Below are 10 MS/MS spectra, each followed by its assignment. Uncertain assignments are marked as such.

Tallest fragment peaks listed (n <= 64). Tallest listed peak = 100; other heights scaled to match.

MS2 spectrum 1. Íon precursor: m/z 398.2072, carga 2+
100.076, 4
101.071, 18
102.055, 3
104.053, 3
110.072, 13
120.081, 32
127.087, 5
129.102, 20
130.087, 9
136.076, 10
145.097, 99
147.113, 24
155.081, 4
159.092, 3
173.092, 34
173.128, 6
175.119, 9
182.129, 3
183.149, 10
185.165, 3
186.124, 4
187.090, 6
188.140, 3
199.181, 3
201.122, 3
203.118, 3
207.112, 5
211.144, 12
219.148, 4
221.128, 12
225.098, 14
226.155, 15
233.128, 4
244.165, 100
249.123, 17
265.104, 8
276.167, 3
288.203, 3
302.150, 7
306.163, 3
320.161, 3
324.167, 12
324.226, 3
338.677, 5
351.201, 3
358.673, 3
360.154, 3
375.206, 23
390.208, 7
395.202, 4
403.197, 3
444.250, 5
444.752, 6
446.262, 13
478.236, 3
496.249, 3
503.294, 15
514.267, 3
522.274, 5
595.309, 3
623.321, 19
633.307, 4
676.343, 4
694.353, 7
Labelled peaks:
244.165: y2
147.113: y1
129.102: y1-H2O
226.155: y2-H2O
130.087: y1-NH3
173.128: a2
201.122: b2
Sequences that fit:
#1 IST[+79.9663]IGPK [80%]
#2 IS[+79.9663]TIGPK [20%]

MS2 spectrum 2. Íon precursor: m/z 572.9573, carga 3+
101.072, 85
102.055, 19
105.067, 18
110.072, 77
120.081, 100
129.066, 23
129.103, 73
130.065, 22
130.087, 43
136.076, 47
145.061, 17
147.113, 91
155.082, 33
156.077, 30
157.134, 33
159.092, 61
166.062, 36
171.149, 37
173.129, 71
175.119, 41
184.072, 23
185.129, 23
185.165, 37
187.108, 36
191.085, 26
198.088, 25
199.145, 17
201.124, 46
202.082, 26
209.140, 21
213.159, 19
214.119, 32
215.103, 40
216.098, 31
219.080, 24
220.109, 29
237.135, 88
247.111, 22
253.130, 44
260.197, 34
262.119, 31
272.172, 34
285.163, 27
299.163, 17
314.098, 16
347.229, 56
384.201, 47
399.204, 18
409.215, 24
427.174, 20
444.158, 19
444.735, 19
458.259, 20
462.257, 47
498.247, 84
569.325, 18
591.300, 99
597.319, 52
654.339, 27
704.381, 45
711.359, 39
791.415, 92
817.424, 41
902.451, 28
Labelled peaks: nothing assigned
Sequences that fit: none found

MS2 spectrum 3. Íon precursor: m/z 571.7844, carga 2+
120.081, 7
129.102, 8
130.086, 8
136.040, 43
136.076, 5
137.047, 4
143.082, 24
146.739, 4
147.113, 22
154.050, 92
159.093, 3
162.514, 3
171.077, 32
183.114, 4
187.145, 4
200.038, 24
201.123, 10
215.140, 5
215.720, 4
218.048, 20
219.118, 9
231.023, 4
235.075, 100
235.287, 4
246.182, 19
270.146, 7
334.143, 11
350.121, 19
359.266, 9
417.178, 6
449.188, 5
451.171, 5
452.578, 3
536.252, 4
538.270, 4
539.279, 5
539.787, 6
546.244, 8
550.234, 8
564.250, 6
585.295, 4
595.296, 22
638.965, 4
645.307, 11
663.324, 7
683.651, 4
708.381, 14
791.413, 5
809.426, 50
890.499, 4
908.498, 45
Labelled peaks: nothing assigned
Sequences that fit: unidentified

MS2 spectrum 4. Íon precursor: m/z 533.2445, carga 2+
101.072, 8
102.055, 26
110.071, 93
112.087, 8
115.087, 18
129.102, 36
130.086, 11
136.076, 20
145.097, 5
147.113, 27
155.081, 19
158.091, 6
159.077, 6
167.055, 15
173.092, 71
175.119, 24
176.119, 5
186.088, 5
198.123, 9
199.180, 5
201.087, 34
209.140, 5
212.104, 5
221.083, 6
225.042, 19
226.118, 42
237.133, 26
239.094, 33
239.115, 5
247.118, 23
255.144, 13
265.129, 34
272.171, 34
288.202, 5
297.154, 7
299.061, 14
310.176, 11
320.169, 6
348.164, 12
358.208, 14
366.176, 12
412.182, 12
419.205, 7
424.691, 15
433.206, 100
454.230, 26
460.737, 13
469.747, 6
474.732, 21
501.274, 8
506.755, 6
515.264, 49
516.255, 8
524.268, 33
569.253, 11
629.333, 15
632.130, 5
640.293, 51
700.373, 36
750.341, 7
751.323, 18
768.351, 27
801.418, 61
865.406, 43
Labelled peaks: nothing assigned
Sequences that fit: none found

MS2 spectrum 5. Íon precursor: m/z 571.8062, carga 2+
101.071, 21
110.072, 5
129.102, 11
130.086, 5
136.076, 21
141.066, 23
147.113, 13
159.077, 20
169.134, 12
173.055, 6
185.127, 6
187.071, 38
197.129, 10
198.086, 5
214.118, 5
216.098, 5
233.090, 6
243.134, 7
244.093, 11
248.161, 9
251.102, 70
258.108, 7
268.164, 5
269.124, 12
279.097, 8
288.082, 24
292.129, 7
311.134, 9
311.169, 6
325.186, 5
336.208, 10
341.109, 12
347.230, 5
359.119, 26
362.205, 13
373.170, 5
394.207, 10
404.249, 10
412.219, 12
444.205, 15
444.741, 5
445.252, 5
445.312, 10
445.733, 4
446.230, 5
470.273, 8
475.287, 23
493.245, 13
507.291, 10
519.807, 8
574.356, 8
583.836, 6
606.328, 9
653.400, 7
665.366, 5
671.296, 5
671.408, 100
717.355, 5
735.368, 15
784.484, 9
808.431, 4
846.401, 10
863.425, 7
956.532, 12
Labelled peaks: nothing assigned
Sequences that fit: unassigned

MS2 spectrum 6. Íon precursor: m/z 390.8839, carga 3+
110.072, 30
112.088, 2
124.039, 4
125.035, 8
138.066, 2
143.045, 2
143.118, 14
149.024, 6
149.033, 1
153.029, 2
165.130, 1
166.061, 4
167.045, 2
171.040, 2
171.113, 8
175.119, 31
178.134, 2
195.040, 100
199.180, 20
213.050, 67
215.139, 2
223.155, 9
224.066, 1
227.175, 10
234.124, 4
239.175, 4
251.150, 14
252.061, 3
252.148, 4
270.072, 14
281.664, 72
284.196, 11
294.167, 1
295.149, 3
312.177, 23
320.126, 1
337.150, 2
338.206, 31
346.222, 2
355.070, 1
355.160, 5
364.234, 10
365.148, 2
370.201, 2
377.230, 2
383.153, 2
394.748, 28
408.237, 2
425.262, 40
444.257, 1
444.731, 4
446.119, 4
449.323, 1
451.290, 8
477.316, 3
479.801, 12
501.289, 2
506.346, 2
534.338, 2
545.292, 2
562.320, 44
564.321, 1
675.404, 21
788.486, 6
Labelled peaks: nothing assigned
Sequences that fit: no confident match

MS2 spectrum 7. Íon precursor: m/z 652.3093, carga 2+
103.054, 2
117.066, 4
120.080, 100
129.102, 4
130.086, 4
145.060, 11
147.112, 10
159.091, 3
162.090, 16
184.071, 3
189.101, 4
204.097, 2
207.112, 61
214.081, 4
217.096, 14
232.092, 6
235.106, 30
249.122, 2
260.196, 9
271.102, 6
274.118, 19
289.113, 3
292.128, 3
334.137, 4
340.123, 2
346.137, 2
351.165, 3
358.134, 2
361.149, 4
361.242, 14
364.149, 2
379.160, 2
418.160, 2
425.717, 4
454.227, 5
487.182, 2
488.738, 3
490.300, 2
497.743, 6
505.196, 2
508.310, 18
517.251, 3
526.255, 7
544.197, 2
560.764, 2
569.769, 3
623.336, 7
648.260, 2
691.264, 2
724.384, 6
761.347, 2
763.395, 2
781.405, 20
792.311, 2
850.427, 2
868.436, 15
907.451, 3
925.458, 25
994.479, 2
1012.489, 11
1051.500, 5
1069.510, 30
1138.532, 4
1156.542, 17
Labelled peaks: nothing assigned
Sequences that fit: no peptide assigned

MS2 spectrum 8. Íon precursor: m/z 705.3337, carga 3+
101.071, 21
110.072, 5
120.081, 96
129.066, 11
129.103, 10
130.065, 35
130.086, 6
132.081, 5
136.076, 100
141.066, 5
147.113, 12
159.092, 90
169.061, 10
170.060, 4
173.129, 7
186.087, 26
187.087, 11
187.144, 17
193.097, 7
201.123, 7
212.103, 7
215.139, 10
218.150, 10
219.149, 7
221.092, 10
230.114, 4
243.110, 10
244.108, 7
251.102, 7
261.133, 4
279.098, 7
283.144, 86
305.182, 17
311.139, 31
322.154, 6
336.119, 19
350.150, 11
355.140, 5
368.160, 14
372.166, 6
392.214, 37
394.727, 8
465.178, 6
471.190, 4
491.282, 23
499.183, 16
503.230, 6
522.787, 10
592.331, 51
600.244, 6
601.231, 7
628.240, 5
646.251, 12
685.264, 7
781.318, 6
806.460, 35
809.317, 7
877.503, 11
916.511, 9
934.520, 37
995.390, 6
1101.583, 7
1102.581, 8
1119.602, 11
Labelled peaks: nothing assigned
Sequences that fit: unknown

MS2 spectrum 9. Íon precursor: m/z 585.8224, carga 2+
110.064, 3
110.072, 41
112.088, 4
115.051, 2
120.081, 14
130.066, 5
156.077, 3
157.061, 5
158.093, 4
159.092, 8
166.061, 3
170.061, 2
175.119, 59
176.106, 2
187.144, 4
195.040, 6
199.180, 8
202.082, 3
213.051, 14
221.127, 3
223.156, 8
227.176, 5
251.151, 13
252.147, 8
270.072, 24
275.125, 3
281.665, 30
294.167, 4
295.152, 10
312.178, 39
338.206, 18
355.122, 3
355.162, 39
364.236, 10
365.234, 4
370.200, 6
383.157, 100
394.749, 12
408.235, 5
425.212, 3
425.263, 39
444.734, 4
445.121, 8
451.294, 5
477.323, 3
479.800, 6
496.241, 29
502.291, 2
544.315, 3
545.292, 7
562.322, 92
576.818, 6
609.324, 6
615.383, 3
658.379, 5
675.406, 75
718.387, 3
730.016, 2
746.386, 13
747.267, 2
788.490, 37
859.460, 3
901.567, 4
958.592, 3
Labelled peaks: nothing assigned
Sequences that fit: no reliable match

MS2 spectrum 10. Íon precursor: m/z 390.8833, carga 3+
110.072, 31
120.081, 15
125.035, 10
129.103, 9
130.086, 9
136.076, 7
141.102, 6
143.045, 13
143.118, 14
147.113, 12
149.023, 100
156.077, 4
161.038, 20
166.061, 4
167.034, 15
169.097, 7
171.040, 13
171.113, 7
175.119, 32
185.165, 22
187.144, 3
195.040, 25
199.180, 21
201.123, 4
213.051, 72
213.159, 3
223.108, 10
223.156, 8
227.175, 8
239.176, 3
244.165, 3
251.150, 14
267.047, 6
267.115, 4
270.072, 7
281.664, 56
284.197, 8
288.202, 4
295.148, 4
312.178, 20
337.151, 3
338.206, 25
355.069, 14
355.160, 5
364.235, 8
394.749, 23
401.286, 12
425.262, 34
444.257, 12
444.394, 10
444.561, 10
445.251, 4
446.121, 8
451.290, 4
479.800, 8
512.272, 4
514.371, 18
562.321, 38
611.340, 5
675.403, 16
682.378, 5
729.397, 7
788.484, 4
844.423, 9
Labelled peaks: nothing assigned
Sequences that fit: unidentified

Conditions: Species: Oryza sativa. The mass spectrometer was LTQ Orbitrap Velos.